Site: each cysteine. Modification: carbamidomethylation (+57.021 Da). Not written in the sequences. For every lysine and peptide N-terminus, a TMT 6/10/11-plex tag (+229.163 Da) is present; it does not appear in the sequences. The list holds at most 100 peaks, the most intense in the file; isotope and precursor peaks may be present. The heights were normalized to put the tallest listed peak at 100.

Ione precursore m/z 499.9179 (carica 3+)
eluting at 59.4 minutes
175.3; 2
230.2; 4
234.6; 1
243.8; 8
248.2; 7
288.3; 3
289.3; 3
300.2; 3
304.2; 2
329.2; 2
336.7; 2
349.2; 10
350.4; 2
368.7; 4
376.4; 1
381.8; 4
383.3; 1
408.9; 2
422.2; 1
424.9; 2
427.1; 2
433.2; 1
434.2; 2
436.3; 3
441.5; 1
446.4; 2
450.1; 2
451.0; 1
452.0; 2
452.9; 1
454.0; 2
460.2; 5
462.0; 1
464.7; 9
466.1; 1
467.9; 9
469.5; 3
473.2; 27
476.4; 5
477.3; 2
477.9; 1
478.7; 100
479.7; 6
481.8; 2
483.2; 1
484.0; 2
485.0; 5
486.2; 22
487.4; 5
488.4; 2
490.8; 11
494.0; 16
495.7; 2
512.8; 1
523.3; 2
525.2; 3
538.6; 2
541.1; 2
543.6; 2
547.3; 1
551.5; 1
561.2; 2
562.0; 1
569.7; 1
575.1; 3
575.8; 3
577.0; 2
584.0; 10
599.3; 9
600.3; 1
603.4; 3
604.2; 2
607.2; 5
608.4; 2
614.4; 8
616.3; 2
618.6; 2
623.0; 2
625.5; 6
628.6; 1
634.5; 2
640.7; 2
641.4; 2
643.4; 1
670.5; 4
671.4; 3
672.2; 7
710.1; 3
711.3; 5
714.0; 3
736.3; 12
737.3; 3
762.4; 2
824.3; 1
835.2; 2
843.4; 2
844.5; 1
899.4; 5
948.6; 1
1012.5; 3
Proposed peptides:
1) VMM(+15.99)EYIHSSR [55%]
2) VM(+15.99)MEYIHSSR [45%]
The site of the modification is ambiguous.
Protein match: Ribosomal protein L19 (PAPYR_10548, A0ABQ8U7J0); Location: 2352-2361; Species: Paratrimastix pyriformis; Neutral mass: 1496.732 Da
Fragment annotation (top candidate):
mz,ion
243.8,y4^2
300.2,y5^2
349.2,y3
381.8,y6^2
460.2,b2
486.2,y4
487.4,y4 M+1
494.0,prec-H2O^3
599.3,y5
600.3,y5 M+1
607.2,b3
608.4,b3 M+1
736.3,b4
737.3,b4 M+1
762.4,y6
899.4,b5
1012.5,b6

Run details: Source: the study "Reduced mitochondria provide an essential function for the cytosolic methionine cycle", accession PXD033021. Material from Paratrimastix pyriformis was analysed. Sample conditions: material: cells; tmt channels: differential centrifugation subcellular fractions (LOPIT). The protein sample was treated with trypsin for digestion. MS/MS on Orbitrap Fusion, fragmentation by CID. Low-resolution MS/MS; allow 0.5 m/z on fragment masses.